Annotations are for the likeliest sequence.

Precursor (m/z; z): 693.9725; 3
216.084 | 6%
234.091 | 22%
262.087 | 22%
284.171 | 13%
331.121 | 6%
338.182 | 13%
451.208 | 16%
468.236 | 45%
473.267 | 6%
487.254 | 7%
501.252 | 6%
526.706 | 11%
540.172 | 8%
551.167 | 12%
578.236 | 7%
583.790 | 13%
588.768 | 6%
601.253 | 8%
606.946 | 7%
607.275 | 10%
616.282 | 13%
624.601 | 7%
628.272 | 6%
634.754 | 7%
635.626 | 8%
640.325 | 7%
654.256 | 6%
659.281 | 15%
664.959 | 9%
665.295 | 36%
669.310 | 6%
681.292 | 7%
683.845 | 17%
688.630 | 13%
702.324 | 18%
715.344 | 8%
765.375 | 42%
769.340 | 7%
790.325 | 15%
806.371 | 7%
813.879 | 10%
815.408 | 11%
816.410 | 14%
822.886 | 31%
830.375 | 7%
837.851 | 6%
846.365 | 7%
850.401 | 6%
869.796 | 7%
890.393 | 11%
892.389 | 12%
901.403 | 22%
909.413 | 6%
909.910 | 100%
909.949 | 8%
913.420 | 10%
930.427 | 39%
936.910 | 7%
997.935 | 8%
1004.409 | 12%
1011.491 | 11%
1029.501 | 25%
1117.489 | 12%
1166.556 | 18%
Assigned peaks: 284.171: y2 +HK, 702.324: y5 +SEW(ox), 815.408: y6 +I, 930.427: y7 +D, 1029.501: y8 +V, 1166.556: y9 +H, 583.790: y9^2+, 640.325: y10^2+ +L, 683.845: y11^2+ +S, 765.375: y12^2+ +Y, 822.886: y13^2+ +D, 909.910: y14^2+ +C(pam), 606.946: y14^3+, 664.959: y15^3+ +C(pam), 262.087: b2 +SC(pam), 551.167: b4 +C(pam)D, 468.236: y3-H2O, 913.420: y7-NH3, 1011.491: y8-H2O, 813.879: y13-H2O^2+, 901.403: y14-NH3^2+, 234.091: a2, 338.182: internal-SLH, 607.275: y14^3+ 13C
Candidate sequences:
* SC(pam)C(pam)DYSLHVDISEW(ox)HK	fair, 70%
Neutral mass: 2078.896 Da

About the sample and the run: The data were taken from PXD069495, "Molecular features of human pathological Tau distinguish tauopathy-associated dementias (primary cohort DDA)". The biological source of the sample is Homo sapiens. Sample details: material: cerebral cortex; clinical group: chronic traumatic encephalopathy; extract: sarkosyl-insoluble fraction. The protein sample was treated with trypsin for digestion. Mass spectrometer: timsTOF Pro.